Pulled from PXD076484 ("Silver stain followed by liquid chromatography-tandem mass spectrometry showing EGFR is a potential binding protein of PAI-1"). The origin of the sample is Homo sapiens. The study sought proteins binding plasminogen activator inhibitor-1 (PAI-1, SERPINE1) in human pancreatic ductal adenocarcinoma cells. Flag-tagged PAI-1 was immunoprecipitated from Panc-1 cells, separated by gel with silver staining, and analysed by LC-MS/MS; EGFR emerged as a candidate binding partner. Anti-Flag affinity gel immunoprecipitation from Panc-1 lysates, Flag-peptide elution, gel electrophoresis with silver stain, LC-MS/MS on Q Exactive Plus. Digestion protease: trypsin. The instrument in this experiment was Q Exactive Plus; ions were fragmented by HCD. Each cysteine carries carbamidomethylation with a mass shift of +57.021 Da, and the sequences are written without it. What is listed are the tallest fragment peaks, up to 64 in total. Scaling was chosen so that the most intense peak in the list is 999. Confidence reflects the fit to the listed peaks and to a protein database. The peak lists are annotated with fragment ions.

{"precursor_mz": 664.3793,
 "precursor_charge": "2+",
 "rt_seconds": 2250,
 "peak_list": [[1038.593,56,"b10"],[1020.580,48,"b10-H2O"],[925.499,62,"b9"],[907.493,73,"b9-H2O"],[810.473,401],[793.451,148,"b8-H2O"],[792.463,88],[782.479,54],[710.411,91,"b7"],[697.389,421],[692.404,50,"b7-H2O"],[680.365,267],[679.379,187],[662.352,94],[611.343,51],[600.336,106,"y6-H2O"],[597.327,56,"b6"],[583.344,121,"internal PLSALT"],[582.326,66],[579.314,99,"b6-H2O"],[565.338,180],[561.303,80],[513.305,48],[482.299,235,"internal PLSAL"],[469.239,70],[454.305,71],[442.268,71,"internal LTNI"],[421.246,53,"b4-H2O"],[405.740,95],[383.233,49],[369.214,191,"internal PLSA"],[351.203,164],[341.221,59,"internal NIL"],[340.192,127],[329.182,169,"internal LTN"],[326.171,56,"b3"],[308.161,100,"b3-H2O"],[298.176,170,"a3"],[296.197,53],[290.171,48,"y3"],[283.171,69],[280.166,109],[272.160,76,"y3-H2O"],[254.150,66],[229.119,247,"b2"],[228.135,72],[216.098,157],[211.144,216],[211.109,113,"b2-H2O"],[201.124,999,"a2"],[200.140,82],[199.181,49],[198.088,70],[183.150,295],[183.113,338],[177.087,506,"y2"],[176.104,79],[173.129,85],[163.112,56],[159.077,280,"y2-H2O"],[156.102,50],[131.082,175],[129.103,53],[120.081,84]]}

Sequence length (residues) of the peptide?
It contains 13 residues.

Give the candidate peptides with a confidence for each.
EVPLSALTNILSA
Reliability: confident

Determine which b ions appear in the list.
b2, b3, b6, b7, b9 and b10.

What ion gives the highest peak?
m/z 201.124: a2, the first 2 residues (EV), charge 1+, minus CO.

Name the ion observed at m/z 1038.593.
The peak at m/z 1038.593 comes from b10, that is, the first 10 residues (EVPLSALTNI), charge 1+.

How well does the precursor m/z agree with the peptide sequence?
The theoretical m/z is 664.3770, which gives an error of +3.4 ppm.